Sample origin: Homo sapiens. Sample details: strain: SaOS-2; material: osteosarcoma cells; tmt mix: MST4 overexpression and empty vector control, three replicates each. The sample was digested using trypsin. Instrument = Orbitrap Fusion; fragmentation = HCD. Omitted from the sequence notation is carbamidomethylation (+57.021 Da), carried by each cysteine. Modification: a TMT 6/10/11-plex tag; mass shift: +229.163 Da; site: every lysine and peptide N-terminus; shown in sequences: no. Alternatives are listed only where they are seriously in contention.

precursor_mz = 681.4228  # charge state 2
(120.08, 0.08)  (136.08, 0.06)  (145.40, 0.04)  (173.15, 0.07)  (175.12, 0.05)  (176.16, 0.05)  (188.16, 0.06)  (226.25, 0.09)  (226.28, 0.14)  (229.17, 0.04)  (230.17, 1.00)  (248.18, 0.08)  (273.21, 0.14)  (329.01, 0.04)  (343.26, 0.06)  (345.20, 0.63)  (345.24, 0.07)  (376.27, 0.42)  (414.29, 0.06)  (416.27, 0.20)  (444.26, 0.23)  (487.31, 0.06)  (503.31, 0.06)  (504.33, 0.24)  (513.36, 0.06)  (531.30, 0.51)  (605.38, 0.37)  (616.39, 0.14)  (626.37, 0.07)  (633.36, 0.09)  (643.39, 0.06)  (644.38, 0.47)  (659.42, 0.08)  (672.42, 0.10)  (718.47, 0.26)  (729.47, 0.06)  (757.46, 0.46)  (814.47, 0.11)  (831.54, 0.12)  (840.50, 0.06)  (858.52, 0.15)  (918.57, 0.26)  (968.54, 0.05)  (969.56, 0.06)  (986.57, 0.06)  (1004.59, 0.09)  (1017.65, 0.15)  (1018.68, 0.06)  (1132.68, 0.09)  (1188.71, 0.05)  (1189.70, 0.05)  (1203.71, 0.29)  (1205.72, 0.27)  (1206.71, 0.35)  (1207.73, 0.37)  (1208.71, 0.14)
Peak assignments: 230.17 (cleaved tag); 345.20 (b1); 376.27 (y1); 444.26 (b2); 487.31 (y2-17); 503.31 (a3); 504.33 (y2); 531.30 (b3); 605.38 (y3); 616.39 (a4); 626.37 (b4-18); 644.38 (b4); 672.42 (p-18^2); 718.47 (y4); 729.47 (a5); 757.46 (b5); 831.54 (y5); 840.50 (b6-18); 858.52 (b6); 918.57 (y6); 986.57 (b7); 1017.65 (y7)
Top candidate: DVSLLTQK
Estimated probability: 0.99
Mods: only the fixed ones
Formula: C55[13C]8H110N12[15N]2O18
Monoisotopic mass: 1360.8332 Da
Precursor error: -1.6 ppm
Matched intensity: 62%
Cleavages seen: 7 of 7